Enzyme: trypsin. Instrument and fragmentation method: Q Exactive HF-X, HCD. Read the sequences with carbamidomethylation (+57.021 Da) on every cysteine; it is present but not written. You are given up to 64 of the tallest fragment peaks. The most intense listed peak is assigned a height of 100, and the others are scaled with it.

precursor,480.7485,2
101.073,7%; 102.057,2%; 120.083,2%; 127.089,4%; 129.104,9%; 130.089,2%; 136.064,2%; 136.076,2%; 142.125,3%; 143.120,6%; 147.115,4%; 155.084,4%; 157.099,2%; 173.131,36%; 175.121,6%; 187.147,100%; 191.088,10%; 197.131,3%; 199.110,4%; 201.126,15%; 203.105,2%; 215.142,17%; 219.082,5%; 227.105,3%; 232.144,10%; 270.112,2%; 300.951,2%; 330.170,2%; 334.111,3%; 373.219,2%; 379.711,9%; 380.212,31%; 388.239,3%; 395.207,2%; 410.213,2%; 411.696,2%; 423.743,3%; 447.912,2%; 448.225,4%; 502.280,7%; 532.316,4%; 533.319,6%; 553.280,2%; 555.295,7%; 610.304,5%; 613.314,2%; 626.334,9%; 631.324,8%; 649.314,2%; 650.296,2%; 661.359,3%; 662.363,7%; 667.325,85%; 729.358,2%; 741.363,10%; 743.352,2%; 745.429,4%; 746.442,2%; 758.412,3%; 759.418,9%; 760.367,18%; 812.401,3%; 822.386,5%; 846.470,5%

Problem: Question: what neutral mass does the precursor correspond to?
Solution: The neutral mass is 959.482 Da, from (m/z − 1.00728) × 2.

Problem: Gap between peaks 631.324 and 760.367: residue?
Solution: The spacing comes out at 129.043. That corresponds to glutamate (E), residue mass 129.043.

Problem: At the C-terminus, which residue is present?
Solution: Arginine, written R.

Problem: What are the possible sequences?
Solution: SLEENGVGR
Confidence in the match: confident

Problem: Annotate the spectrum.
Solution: 175.121 y1, 232.144 y2, 388.239 y4, 502.280 y5, 631.324 y6, 760.367 y7, 201.126 b2, 330.170 b3, 729.358 b7, 613.314 y6-H2O, 173.131 a2, 102.057 immonium E

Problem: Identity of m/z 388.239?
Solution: It is y4 at m/z 388.239: the last 4 residues (GVGR), charge 1+.